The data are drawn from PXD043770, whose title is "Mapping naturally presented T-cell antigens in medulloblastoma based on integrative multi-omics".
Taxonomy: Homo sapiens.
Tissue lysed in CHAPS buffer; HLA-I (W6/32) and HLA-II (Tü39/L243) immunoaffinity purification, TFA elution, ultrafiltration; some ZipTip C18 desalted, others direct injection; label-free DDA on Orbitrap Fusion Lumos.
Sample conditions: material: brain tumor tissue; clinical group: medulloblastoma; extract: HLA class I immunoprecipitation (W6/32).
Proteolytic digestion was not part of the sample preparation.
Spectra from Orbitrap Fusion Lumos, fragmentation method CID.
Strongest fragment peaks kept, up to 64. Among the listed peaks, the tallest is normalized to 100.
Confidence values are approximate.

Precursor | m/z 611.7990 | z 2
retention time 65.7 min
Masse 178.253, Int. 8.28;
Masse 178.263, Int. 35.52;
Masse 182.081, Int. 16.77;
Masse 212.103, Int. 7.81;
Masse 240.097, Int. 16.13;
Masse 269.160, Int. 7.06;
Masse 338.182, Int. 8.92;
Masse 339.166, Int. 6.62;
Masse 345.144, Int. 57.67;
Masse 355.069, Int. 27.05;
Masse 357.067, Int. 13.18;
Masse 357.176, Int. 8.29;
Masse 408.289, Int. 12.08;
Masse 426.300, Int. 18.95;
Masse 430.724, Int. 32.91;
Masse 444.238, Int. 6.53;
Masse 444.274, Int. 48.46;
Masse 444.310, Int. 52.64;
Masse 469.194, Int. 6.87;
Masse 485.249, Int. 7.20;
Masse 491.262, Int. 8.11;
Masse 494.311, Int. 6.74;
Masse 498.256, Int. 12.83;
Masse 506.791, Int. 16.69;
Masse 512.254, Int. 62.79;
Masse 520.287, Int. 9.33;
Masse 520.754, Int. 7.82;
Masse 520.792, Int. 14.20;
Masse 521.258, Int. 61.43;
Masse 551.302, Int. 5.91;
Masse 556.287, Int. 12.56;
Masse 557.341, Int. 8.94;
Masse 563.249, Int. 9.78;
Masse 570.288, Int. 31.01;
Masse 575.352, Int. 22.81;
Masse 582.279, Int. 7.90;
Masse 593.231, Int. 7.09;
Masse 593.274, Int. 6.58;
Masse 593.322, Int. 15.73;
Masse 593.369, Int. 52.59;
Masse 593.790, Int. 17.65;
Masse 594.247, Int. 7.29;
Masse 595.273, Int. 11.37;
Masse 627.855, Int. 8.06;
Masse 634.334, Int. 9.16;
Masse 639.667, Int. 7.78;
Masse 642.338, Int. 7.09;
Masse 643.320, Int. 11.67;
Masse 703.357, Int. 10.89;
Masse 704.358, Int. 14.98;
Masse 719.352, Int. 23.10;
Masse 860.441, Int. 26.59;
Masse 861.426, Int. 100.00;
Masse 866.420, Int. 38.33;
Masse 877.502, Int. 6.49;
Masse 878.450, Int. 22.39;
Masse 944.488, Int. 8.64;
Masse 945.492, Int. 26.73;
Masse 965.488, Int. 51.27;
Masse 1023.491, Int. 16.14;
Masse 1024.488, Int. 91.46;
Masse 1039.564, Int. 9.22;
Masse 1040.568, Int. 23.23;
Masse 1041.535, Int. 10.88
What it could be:
1. QEVFRFAYY [99%]
Elemental formula: C60H79N13O15
Calculated mass: 1221.5819 Da
Explained intensity: 48%
Bonds covered: 6 of 8
Neutral mass: 1221.583 Da
Fragment matches: {"182.081": "y1", "240.097": "b2-H2O", "339.166": "b3-H2O", "345.144": "y2", "357.176": "b3", "430.724": "b7-H2O^2", "512.254": "b8-H2O^2", "521.258": "b8^2", "563.249": "y4", "642.338": "b5-H2O", "643.320": "b5-NH3", "719.352": "y5", "860.441": "b7-H2O", "861.426": "b7-NH3", "866.420": "y6", "878.450": "b7", "965.488": "y7", "1024.488": "b8-NH3"}